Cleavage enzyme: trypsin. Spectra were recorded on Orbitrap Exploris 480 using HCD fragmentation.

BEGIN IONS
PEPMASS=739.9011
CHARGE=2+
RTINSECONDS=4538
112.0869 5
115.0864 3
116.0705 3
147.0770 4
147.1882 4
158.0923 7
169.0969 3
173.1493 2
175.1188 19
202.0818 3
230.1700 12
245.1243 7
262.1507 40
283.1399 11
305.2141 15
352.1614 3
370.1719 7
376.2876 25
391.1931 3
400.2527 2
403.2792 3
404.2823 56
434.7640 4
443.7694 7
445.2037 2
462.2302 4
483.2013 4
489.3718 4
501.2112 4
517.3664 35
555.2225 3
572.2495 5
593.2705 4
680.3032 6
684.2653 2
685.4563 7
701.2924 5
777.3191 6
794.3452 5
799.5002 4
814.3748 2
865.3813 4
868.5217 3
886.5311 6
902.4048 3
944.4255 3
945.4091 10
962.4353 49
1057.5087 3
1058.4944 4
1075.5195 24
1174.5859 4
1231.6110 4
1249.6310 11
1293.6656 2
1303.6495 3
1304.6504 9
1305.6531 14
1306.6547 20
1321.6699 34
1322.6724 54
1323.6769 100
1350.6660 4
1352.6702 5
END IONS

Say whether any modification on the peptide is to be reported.
Modified: yes (a TMTpro tag on the N-terminus).

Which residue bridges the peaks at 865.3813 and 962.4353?
The step is 97.0540; proline (P) has residue mass 97.0528 and matches it.

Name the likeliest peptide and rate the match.
#1 [TMTpro]-VLPANSMAESR: 99%

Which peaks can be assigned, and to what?
b1 (404.2823); y9 (962.4353); y2 (262.1507); b2 (517.3664); a1 (376.2876); y10 (1075.5195); y1 (175.1188); cleaved tag (305.2141); int PAN (283.1399); y9-NH3 (945.4091); int PANS (370.1719); b4 (685.4563); y2-NH3 (245.1243); y1-NH3 (158.0923); y6 (680.3032); y7-NH3 (777.3191); b6 (886.5311); int PANSMA (572.2495); imm. R-NH3 (112.0869); y7 (794.3452); y8 (865.3813); y10-NH3 (1058.4944); y5 (593.2705); b5 (799.5002); y4 (462.2302); a2 (489.3718); int PANSM (501.2112); b6-H2O (868.5217); y9-H2O (944.4255); int PA (169.0969); y10-H2O (1057.5087); y3 (391.1931); int NS (202.0818); y4-NH3 (445.2037)

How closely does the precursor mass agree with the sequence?
By calculation the m/z is 739.9015, which means an error of -0.5 ppm.

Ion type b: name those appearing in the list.
b1, b2, b4, b5 and b6.

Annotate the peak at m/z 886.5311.
The peak at m/z 886.5311 belongs to b6, i.e. the first 6 residues (VLPANS), charge 1+.